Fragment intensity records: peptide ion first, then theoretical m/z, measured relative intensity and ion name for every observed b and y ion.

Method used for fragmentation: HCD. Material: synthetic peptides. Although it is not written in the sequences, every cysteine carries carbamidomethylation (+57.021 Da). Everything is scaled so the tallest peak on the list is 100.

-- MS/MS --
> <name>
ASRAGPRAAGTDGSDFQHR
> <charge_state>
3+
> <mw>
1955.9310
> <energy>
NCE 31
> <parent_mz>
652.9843
M/Z,Int. %,label
158.092,37,b3^2
159.076,26,b2
175.119,92,y1
312.178,49,y2
386.215,12,b4
395.186,1,y6^2
423.696,51,y7^2
440.236,28,y3
443.236,3,b5
481.210,27,y8^2
531.734,22,y9^2
560.244,67,y10^2
595.763,63,y11^2
702.332,35,y5
757.858,5,y14^2
759.358,5,b16^2
789.364,51,y6
821.888,7,y16^2
846.385,48,y7
961.412,100,y8
1062.460,28,y9
1119.481,30,y10
1190.518,10,y11

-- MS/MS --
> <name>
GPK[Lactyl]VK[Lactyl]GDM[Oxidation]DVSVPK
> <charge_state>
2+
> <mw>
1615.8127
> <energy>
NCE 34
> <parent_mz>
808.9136
M/Z,Int. %,label
147.113,23,y1
155.081,6,b2
244.166,72,y2
343.234,5,y3
355.198,100,b3
430.266,10,y4
454.266,18,b4
654.382,9,b5
963.445,19,y9
1163.561,16,y10
1262.630,8,y11

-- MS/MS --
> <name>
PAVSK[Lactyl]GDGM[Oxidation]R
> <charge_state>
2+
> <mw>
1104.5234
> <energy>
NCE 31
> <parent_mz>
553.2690
M/Z,Int. %,label
169.097,100,b2
175.119,13,y1
268.166,35,b3
322.154,1,y2
355.198,11,b4
364.185,1,b7^2
376.174,1,y6^2
379.176,19,y3
419.690,7,y7^2
469.224,3,y8^2
494.203,4,y4
504.743,1,y9^2
551.224,27,y5
555.314,4,b5
612.335,1,b6
727.362,4,b7
751.340,14,y6
784.384,1,b8
838.372,49,y7
931.419,1,b9
937.441,25,y8
1008.478,20,y9

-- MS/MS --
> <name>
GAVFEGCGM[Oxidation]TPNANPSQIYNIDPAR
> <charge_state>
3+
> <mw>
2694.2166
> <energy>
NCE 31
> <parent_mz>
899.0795
M/Z,Int. %,label
129.066,2,b2
172.108,2,y3^2
175.119,45,y1
228.134,39,b3
246.156,1,y2
343.209,100,y3
424.717,2,y7^2
458.236,34,y4
481.259,2,y8^2
504.245,11,b5
561.267,6,b6
571.320,16,y5
637.330,8,y11^2
685.363,26,y6
778.319,5,b8
835.418,4,y15^2
848.426,87,y7
885.942,2,y16^2
961.510,22,y8
1089.569,13,y9
1123.455,2,b11
1161.018,3,y21^2
1176.601,16,y10
1273.654,46,y11
1387.696,1,y12
1458.734,1,y13
1669.829,2,y15

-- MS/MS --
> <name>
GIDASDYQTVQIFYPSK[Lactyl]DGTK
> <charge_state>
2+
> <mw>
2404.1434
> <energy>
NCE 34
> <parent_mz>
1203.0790
M/Z,Int. %,label
147.113,4,y1
171.113,8,b2
286.140,13,b3
305.182,9,y3
357.177,4,b4
420.209,10,y4
620.325,8,y5
707.357,6,y6
804.410,100,y7
967.473,30,y8
1114.542,21,y9
1227.626,7,y10
1355.684,10,y11
1555.800,5,y13